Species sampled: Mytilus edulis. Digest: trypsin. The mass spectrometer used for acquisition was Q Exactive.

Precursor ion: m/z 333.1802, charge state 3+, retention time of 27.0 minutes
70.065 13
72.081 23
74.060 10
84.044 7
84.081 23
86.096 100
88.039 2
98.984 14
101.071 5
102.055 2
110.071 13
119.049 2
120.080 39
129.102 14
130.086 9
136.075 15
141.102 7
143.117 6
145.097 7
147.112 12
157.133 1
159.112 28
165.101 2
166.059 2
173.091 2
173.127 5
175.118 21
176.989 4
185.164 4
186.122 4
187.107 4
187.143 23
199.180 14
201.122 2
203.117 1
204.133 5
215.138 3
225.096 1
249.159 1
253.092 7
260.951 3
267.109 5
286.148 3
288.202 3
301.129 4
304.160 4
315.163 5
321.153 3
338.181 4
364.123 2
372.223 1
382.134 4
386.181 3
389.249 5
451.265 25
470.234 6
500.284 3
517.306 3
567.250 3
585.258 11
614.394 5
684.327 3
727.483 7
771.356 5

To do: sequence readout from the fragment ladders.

Precursor (3+) at m/z 333.1802: neutral mass 996.519 Da.

We read the y series from the C-terminus, starting from water plus a proton (19.018):
y1 147.112: +128.094 = K
y2 204.133: +57.021 = G
y4 470.234: +266.101 = maybe E + H; order not shown
y5 585.258: +115.024 = D
y6 684.327: +99.069 = V
y7 771.356: +87.029 = S
Last y ion to whole peptide (MH+): 226.17 = perhaps L/I + L/I

So far the sequence reads <gap 226.17>SVD<gap 266.101>GK, with masses in place of the unread parts.

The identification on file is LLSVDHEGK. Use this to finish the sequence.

226.17 = LL (calculated 226.168)
266.101 = HE (calculated 266.102)
Whole peptide: calculated 996.524 Da, measured 996.519.

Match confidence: very high, 99%
Ion assignments:
ion	m/z
y1+	147.11
y1++	74.06
y2+	204.13
y4+	470.23
y5+	585.26
y6+	684.33
y7+	771.36
y7++	386.18
y1-H2O+	129.10
y1-NH3+	130.09
y2-H2O+	186.12
y2-NH3+	187.11
y3-H2O+	315.16
y5-H2O+	567.25
a2+	199.18
int. DHE-H2O	364.12
int. DHE	382.13
V immonium	72.08
E-H2O immonium	84.04
K-NH3 immonium	84.08
L/I immonium	86.10
D immonium	88.04
E immonium	102.06
H immonium	110.07